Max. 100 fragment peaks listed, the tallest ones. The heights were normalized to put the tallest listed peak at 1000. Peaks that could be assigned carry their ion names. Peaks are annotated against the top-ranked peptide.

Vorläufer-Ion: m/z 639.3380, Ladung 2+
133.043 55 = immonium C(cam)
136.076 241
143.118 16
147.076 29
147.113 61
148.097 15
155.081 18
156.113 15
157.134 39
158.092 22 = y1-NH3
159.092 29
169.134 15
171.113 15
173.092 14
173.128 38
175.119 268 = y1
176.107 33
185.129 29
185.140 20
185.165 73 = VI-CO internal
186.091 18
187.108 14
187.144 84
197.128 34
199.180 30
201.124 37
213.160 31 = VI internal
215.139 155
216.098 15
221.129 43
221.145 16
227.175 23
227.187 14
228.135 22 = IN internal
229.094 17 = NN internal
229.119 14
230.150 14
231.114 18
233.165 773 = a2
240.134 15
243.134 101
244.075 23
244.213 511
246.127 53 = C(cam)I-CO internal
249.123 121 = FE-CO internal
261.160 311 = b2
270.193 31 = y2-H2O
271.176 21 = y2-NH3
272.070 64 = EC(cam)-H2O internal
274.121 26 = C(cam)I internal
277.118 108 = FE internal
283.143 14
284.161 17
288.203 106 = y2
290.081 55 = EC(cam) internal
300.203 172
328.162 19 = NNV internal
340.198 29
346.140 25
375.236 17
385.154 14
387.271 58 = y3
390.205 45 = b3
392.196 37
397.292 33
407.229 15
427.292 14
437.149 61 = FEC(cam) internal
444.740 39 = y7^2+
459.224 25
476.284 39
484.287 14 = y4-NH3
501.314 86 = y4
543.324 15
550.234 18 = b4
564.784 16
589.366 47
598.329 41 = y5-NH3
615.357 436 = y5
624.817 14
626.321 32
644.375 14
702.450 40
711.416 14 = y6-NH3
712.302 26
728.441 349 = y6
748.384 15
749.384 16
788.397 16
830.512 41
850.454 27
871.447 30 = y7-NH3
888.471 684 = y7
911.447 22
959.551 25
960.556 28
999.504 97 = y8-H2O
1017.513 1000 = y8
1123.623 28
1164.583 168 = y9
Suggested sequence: LFEC(cam)INNVIR [secure, 99%]
Mods: carbamidomethylation on C4 | Calculated monoisotopic mass: 1276.6598 Da | Precursor mass error: +1.3 ppm | Cleavages seen: 9 of 9 | Organism: Entamoeba histolytica | Precursor neutral mass: 1276.661 Da

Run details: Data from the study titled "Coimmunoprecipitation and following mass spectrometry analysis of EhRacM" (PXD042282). Source organism: Entamoeba histolytica HM-1:IMSS. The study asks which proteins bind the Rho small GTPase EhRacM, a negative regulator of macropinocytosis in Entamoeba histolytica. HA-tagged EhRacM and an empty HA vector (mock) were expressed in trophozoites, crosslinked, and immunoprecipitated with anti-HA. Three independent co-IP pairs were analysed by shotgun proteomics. The sample: strain: HM-1:IMSS; material: trophozoites; genotype: empty vector (pEhEx-HA mock); treatment: DSP crosslinking; medium: BIS medium; extract: anti-HA co-immunoprecipitation eluate. The proteins underwent trypsin digestion. Source instrument: Orbitrap Fusion Lumos.